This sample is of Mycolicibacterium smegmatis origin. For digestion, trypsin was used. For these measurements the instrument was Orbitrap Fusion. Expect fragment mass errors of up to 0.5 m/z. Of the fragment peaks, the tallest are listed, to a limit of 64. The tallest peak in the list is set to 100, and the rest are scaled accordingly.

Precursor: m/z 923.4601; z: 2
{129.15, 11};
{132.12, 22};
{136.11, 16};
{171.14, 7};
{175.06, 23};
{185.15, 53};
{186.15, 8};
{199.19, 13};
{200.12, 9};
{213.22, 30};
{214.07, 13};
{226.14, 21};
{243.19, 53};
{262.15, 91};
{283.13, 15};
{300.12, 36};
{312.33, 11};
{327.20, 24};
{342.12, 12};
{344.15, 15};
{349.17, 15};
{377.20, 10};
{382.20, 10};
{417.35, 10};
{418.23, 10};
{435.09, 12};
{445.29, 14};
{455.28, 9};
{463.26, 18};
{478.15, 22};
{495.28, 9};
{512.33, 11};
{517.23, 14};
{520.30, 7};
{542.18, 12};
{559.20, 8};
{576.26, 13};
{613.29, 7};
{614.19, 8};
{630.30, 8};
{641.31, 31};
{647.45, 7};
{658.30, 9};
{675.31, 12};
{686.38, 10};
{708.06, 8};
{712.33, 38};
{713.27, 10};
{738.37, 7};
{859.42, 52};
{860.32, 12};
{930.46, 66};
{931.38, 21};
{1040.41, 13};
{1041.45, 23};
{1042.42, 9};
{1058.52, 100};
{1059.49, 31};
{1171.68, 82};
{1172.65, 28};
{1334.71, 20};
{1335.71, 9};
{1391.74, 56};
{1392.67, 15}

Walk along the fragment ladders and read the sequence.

The precursor's neutral mass is 1844.906 Da, given m/z 923.4601 and charge 2+.

The y series goes from the C-terminus, and its starting value is water plus a proton (19.018):
y1 175.06: +156.04 = R
y2 262.15: +87.09 = S
y3 377.20: +115.05 = D
y4 478.15: +100.95 = T
y5 641.31: +163.16 = Y
y6 712.33: +71.02 = A
y7 859.42: +147.09 = F
y8 930.46: +71.04 = A
y9 1058.52: +128.06 = K/Q
y10 1171.68: +113.16 = L/I
y11 1334.71: +163.03 = Y
y12 1391.74: +57.03 = G
Remaining mass between the last y ion and MH+: 454.17 = an unread stretch

b series from the N-terminal end, starting value H+ (1.007):
b2 213.22: +212.21 = a mass that would fit D + P, or L/I + V
b3 327.20: +113.98 = N
b4 455.28: +128.08 = K/Q
b5 512.33: +57.05 = G
b6 675.31: +162.98 = Y

Together the steps give (212.21 Da)N(K/Q)GYL(K/Q)AFAYTDSR, with each open stretch written as its mass. Each L may be isoleucine.

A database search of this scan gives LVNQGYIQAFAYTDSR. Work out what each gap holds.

- LV: calculated 212.152, observed 212.21
Peptide mass: 1844.906 Da (calculated).

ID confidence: 0.99
Fragment ions: {"Y immonium": 136.11, "y1": 175.06, "a2": 185.15, "b2": 213.22, "y2": 262.15, "b3": 327.20, "y3": 377.20, "b4": 455.28, "y4": 478.15, "b5-NH3": 495.28, "b5": 512.33, "y5": 641.31, "a6": 647.45, "b6-NH3": 658.30, "b6": 675.31, "y6": 712.33, "y6 13C": 713.27, "y7": 859.42, "y7 13C": 860.32, "y8": 930.46, "y8 13C": 931.38, "y9-NH3": 1041.45, "y9-NH3 13C": 1042.42, "y9": 1058.52, "y9 13C": 1059.49, "y10": 1171.68, "y10 13C": 1172.65, "y11": 1334.71, "y11 13C": 1335.71, "y12": 1391.74, "y12 13C": 1392.67}